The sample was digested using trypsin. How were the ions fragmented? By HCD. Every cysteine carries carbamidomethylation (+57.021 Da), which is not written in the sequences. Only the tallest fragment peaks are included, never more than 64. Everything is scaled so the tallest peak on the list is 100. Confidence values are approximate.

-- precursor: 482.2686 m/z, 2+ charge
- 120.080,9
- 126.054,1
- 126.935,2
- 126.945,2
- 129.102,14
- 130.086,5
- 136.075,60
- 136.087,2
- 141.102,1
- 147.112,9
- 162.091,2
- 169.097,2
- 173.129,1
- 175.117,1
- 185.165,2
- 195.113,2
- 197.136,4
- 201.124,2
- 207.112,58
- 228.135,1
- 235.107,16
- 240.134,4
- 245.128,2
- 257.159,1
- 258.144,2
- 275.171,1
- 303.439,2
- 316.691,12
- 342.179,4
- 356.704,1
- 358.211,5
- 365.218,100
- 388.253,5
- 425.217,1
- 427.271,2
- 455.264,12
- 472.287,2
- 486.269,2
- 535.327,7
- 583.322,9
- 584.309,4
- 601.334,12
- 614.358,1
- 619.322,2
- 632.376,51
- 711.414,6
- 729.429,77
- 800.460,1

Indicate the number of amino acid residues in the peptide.
Residues: 8.

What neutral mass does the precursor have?
962.523 Da, obtained as 2 × (m/z − 1.00728).

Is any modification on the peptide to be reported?
No, nothing to report.

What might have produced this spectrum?
YAPPFLQK (99%)

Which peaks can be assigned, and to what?
365.22 [y6^2+]; 729.43 [y6]; 136.08 [immonium Y]; 207.11 [a2]; 632.38 [y5]; 235.11 [b2]; 129.10 [y1-H2O]; 316.69 [y5^2+]; 455.26 [int(PPFL)]; 147.11 [y1]; 583.32 [int(PPFLQ)]; 120.08 [immonium F]; 535.33 [y4]; 130.09 [y1-NH3]; 388.25 [y3]; 358.21 [int(PFL)]; 342.18 [int(PPF)]; 486.27 [int(PFLQ)]; 258.14 [y2-NH3]; 195.11 [int(PP)]; 245.13 [int(PF)]; 169.10 [int(AP)]; 141.10 [int(AP-CO)]; 800.46 [y7]; 257.16 [y2-H2O]; 275.17 [y2]; 356.70 [y6-NH3^2+]

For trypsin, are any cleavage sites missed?
No site was missed.

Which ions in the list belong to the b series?
b2.

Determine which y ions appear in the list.
y1, y2, y3, y4, y5, y6 and y7.